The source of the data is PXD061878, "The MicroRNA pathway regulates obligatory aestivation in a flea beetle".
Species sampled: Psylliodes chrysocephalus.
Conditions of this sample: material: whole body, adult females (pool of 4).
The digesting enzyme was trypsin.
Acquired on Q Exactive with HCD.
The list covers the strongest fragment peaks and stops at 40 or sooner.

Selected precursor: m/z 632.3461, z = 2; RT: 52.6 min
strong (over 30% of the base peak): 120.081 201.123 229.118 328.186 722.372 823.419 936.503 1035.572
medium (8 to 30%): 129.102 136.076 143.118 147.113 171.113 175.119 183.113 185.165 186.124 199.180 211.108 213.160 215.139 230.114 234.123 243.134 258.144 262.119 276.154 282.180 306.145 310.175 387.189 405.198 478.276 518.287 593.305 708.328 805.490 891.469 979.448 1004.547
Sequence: EVVLTGFIEEK, 99%
Modified residues: none; Molecular formula: C58H94N12O19; Error: +1.4 ppm; Explained intensity: 72%; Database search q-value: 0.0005; Source protein: UDP-glucuronosyltransferase (PSYICH_LOCUS3482, A0A9P0G8Q3); Residues: 66-76; Stretches of unproven order: E1-V2, G6-F7
Ion assignments: 147.113 -> y1 | 276.154 -> y2 | 405.198 -> y3 | 518.287 -> y4 | 722.372 -> y6 | 823.419 -> y7 | 936.503 -> y8 | 1035.572 -> y9 | 229.118 -> b2 | 328.186 -> b3 | 129.102 -> y1-H2O | 258.144 -> y2-H2O | 387.189 -> y3-H2O | 211.108 -> b2-H2O | 310.175 -> b3-H2O | 201.123 -> a2 | 185.165 -> int(VL-CO) | 213.160 -> int(VL) | 215.139 -> int(LT) | 243.134 -> int(IE) | 306.145 -> int(TGF) | 120.081 -> Imm-F